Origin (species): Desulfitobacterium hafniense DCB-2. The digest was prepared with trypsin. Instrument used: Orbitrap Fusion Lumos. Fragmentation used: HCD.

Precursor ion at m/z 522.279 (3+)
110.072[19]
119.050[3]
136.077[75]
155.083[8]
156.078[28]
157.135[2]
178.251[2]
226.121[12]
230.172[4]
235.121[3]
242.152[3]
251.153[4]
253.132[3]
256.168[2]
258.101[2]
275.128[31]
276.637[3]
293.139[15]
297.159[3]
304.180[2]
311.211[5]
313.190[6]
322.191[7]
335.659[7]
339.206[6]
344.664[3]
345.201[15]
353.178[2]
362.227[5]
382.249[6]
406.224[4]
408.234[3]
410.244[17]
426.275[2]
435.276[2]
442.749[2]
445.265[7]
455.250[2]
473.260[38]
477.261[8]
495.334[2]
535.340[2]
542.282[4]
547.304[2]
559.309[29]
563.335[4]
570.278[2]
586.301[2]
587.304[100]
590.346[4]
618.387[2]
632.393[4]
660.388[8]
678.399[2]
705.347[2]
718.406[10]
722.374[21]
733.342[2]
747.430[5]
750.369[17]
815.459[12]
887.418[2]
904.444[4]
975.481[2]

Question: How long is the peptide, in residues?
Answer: It contains 12 residues.

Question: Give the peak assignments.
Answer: 110.072 immonium H; 136.077 immonium Y; 155.083 PG internal; 156.078 y1; 226.121 PGA internal; 230.172 cleaved tag; 242.152 GAI internal; 251.153 IH internal; 256.168 AIA internal; 275.128 y2-H2O; 293.139 y2; 313.190 GAIA internal; 322.191 AIH internal; 339.206 PGAI internal; 345.201 b1; 406.224 y3; 408.234 y8^2+; 410.244 PGAIA internal; 435.276 IAIH internal; 445.265 a2; 455.250 b2-H2O; 473.260 b2; 477.261 y4; 559.309 a3; 570.278 b3-NH3; 587.304 b3; 590.346 y5; 718.406 y7; 722.374 a4; 733.342 b4-NH3; 750.369 b4; 815.459 y8; 887.418 b6-NH3; 904.444 b6; 975.481 b7

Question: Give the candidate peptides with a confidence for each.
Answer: [+229.1629]-DQNYPGAIAIHH - almost certain

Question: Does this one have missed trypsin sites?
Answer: No site was missed.